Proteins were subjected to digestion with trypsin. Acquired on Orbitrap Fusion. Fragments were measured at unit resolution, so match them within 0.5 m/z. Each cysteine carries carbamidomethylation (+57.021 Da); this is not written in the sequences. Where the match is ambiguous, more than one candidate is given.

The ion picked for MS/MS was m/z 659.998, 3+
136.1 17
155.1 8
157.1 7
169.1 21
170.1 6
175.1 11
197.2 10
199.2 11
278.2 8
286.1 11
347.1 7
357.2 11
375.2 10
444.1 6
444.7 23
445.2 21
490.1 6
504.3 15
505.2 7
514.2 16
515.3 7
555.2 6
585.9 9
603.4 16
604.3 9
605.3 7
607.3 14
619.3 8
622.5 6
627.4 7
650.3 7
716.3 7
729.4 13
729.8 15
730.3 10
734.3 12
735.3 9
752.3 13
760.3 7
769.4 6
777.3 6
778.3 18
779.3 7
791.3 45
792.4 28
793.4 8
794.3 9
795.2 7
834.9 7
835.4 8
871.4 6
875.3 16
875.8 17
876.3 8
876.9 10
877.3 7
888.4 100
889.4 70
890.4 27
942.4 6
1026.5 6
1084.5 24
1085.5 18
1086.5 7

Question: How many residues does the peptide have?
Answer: Its length is 18 residues.

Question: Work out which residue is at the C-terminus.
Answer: That is arginine (R).

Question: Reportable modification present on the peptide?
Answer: No, none to report.

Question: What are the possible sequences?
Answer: EMYNSLGVPVPGMVESIR (99%)

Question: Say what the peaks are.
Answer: imm. Y 136.1 | y1-H2O+ 157.1 | y1+ 175.1 | y3-H2O+ 357.2 | y3+ 375.2 | y8++ 444.7 | y4+ 504.3 | y4+ isotope 505.2 | y5+ 603.4 | b5-H2O+ 607.3 | y6-H2O+ 716.3 | y6+ 734.3 | b7-H2O+ 777.3 | b7-NH3+ or y15++ 778.3 | y7+ 791.3 | y7+ isotope 792.4 | y8-NH3+ 871.4 | y8+ 888.4 | y8+ isotope 889.4 | y10+ 1084.5 | y10+ isotope 1085.5